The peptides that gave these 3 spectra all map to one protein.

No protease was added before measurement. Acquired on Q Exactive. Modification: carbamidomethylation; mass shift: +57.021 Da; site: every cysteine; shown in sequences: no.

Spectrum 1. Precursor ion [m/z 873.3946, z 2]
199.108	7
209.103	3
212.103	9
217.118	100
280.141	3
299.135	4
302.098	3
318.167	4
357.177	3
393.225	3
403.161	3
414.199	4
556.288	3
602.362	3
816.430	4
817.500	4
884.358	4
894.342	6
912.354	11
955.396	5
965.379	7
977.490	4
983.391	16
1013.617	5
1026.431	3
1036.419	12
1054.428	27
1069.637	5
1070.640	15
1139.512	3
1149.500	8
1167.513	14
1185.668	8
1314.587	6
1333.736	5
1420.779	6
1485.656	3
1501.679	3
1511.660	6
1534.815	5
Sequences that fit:
- EGDFYYHAAIFGGTPT | very strong
Interpreted peaks:
* 217.118 = y2
* 318.167 = y3
* 302.098 = b3
* 912.354 = b7
* 983.391 = b8
* 1054.428 = b9
* 1167.513 = b10
* 1314.587 = b11
* 199.108 = y2-18
* 357.177 = y4-18
* 414.199 = y5-18
* 816.430 = y9-18
* 894.342 = b7-18
* 965.379 = b8-18
* 1036.419 = b9-18
* 1149.500 = b10-18
* 1511.660 = b14-18
* 884.358 = a7
* 955.396 = a8
* 1026.431 = a9
* 1139.512 = a10
* 209.103 = int HA
* 280.141 = int HAA
* 393.225 = int HAAI

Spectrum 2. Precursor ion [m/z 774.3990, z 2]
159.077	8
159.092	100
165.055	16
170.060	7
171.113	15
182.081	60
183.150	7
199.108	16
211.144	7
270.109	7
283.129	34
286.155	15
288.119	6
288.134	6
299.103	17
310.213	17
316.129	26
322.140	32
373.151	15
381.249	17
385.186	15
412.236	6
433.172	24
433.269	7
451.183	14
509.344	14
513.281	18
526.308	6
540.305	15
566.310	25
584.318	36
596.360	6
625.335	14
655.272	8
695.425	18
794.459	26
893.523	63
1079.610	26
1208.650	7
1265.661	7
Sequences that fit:
- TPWKAPIVWEGTY | very strong
Interpreted peaks:
* 182.081 = y1
* 283.129 = y2
* 655.272 = y5
* 199.108 = b2
* 385.186 = b3
* 513.281 = b4
* 584.318 = b5
* 794.459 = b7
* 893.523 = b8
* 1079.610 = b9
* 540.305 = b9^2
* 1208.650 = b10
* 1265.661 = b11
* 322.140 = y3-18
* 451.183 = y4-18
* 566.310 = b5-18
* 171.113 = a2
* 159.077 = int GT
* 183.150 = int PI-28
* 211.144 = int PI
* 270.109 = int EGT-18
* 286.155 = int VW
* 288.119 = int EGT
* 288.134 = int WE-28
* 310.213 = int PIV
* 316.129 = int WE
* 373.151 = int WEG
* 381.249 = int APIV
* 412.236 = int PWK
* 625.335 = int PIVWE
* 159.092 = Imm-W

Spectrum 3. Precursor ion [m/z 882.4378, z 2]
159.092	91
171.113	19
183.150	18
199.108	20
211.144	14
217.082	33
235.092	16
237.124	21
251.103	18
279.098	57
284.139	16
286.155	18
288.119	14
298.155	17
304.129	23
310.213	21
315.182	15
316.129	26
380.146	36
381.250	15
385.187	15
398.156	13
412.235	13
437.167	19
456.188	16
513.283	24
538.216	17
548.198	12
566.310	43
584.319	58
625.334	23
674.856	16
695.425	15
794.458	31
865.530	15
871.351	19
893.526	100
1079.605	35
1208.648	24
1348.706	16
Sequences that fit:
- TPWKAPIVWEGTYDT | very strong
Interpreted peaks:
* 235.092 = y2
* 398.156 = y3
* 871.351 = y7
* 199.108 = b2
* 385.187 = b3
* 513.283 = b4
* 584.319 = b5
* 794.458 = b7
* 893.526 = b8
* 1079.605 = b9
* 1208.648 = b10
* 217.082 = y2-18
* 380.146 = y3-18
* 538.216 = y5-18
* 566.310 = b5-18
* 1348.706 = b12-18
* 674.856 = b12-18^2
* 171.113 = a2
* 865.530 = a8
* 183.150 = int PI-28
* 211.144 = int PI
* 251.103 = int YD-28
* 279.098 = int YD
* 284.139 = int PW
* 286.155 = int VW
* 288.119 = int EGT
* 310.213 = int PIV
* 315.182 = int WK
* 316.129 = int WE
* 381.250 = int APIV
* 412.235 = int PWK
* 437.167 = int GTYD
* 625.334 = int PIVWE
* 159.092 = Imm-W

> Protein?
N-acetyllactosaminide alpha-1,3-galactosyltransferase (Ggta1, P23336, Mus musculus).

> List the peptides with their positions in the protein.
TPWKAPIVWEGTY (127-139), TPWKAPIVWEGTYDT (127-141), EGDFYYHAAIFGGTPT (300-315).

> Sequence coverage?
The coverage comes to 31 of 394 residues, or 8%.